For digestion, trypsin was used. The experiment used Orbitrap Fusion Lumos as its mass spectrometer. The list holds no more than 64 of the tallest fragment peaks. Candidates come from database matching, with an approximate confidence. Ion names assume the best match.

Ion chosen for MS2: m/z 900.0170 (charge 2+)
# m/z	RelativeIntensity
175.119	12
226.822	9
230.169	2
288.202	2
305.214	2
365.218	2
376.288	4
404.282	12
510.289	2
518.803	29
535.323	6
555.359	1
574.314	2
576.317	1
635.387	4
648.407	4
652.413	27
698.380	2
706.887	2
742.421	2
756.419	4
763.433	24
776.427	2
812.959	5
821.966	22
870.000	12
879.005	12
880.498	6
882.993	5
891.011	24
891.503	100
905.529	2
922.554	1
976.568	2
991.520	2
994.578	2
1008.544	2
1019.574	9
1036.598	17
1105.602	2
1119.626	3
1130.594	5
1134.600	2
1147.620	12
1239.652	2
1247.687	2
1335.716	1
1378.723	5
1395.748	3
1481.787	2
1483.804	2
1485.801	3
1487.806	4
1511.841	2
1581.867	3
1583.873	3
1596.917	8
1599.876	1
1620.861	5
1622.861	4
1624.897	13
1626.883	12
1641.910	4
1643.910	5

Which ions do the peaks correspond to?
y1+ at 175.119 | y2+ at 288.202 | tag ion at 305.214 | int PPAV at 365.218 | a1+ at 376.288 | b1+ at 404.282 | y9-NH3++ at 510.289 | y9++ at 518.803 | b2+ at 535.323 | y5+ at 555.359 | b7++ at 574.314 | y10++ at 576.317 | y6-NH3+ at 635.387 | b3+ at 648.407 | y6+ at 652.413 | y12++ at 698.380 | b10++ at 706.887 | b11++ at 756.419 | b4+ at 763.433 | b12++ at 812.959 | prec-H2O++ at 891.011 | prec-NH3++ at 891.503 | y8-NH3+ at 905.529 | y8+ at 922.554 | b6+ at 991.520 | y9-NH3+ at 1019.574 | y9+ at 1036.598 | a7+ at 1119.626 | b7-NH3+ at 1130.594 | y10-NH3+ at 1134.600 | b7+ at 1147.620 | y11-NH3+ at 1247.687 | y12-NH3+ at 1378.723 | y12+ at 1395.748 | b11+ at 1511.841

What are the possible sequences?
(tmtpro)-VMIDNNRPPAVLR [confident, 99%]

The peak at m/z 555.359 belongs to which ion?
The m/z 555.359 peak is y5+, meaning the last 5 residues (PAVLR), charge 1+.

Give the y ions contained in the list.
y1, y2, y5, y6, y8, y9, y10 and y12.

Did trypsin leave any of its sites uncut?
None were missed.